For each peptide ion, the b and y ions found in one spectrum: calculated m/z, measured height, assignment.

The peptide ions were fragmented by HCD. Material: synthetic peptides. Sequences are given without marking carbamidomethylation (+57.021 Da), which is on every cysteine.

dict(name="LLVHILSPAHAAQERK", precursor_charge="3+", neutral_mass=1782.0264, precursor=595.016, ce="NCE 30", peaks=[(147.113,128,"y(1)"),(227.175,670,"b(2)"),(303.214,85,"y(2)"),(326.244,43,"b(3)"),(351.698,21,"y(6)^2"),(420.228,394,"y(7)^2"),(432.257,32,"y(3)"),(463.303,394,"b(4)"),(504.273,479,"y(9)^2"),(541.329,277,"b(10)^2"),(547.789,425,"y(10)^2"),(560.315,138,"y(4)"),(576.387,298,"b(5)"),(576.848,128,"b(11)^2"),(604.331,788,"y(11)^2"),(631.352,404,"y(5)"),(660.873,1000,"y(12)^2"),(689.471,106,"b(6)"),(702.389,638,"y(6)"),(729.402,788,"y(13)^2"),(776.503,106,"b(7)"),(778.936,362,"y(14)^2"),(839.448,128,"y(7)"),(910.485,43,"y(8)"),(944.593,255,"b(9)"),(1007.538,160,"y(9)"),(1094.570,138,"y(10)"),(1207.654,85,"y(11)")])

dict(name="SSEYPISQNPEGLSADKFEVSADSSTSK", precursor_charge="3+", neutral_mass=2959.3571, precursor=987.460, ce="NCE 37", peaks=[(147.113,214,"y(1)"),(175.071,548,"b(2)"),(234.145,428,"y(2)"),(304.114,1000,"b(3)"),(335.193,357,"y(3)"),(422.225,286,"y(4)"),(467.177,119,"b(4)"),(509.257,762,"y(5)"),(564.230,119,"b(5)"),(624.284,381,"y(6)"),(643.317,24,"y(12)^2"),(677.314,71,"b(6)"),(695.321,310,"y(7)"),(764.346,95,"b(7)"),(779.865,48,"y(15)^2"),(782.353,905,"y(8)"),(864.918,95,"y(17)^2"),(881.421,428,"y(9)"),(892.405,48,"b(8)"),(929.439,71,"y(18)^2"),(977.966,452,"y(19)^2"),(1010.464,381,"y(10)"),(1034.987,119,"y(20)^2"),(1142.532,214,"y(22)^2"),(1157.532,452,"y(11)"),(1247.601,95,"y(24)^2"),(1285.627,262,"y(12)"),(1400.654,119,"y(13)"),(1471.691,119,"y(14)"),(1558.723,238,"y(15)"),(1560.718,48,"b(15)"),(1728.829,119,"y(17)"),(1954.924,119,"y(19)")])

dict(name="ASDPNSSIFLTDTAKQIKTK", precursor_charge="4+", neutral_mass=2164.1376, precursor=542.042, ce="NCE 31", peaks=[(147.113,130,"y(1)"),(159.076,170,"b(2)"),(248.160,210,"y(2)"),(274.103,70,"b(3)"),(371.156,40,"b(4)"),(376.255,90,"y(3)"),(378.556,20,"y(10)^3"),(408.769,10,"y(7)^2"),(416.250,20,"y(11)^3"),(459.293,120,"y(8)^2"),(465.273,80,"y(12)^3"),(485.199,50,"b(5)"),(489.340,40,"y(4)"),(516.806,130,"y(9)^2"),(567.330,760,"y(10)^2"),(572.231,70,"b(6)"),(617.398,60,"y(5)"),(623.872,700,"y(11)^2"),(631.354,320,"y(17)^3"),(659.263,270,"b(7)"),(669.697,40,"y(18)^3"),(697.406,1000,"y(12)^2"),(745.493,50,"y(6)"),(753.948,180,"y(13)^2"),(772.347,90,"b(8)"),(797.464,80,"y(14)^2"),(816.530,30,"y(7)"),(840.980,90,"y(15)^2"),(898.002,60,"y(16)^2"),(917.578,40,"y(8)"),(919.416,20,"b(9)"),(946.528,20,"y(17)^2"),(1032.605,40,"y(9)"),(1133.652,70,"y(10)"),(1246.737,10,"y(11)")])

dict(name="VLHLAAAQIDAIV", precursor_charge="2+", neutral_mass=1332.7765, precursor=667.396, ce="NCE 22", peaks=[(231.170,150,"y(2)"),(302.207,10,"y(3)"),(402.740,30,"b(8)^2"),(459.282,50,"b(9)^2"),(516.795,410,"b(10)^2"),(530.318,20,"y(5)"),(534.340,20,"b(5)"),(552.314,1000,"b(11)^2"),(605.377,30,"b(6)"),(608.856,320,"b(12)^2"),(658.377,30,"y(6)"),(676.414,30,"b(7)"),(804.473,80,"b(8)"),(917.557,50,"b(9)"),(1032.584,50,"b(10)"),(1103.621,400,"b(11)"),(1216.705,20,"b(12)")])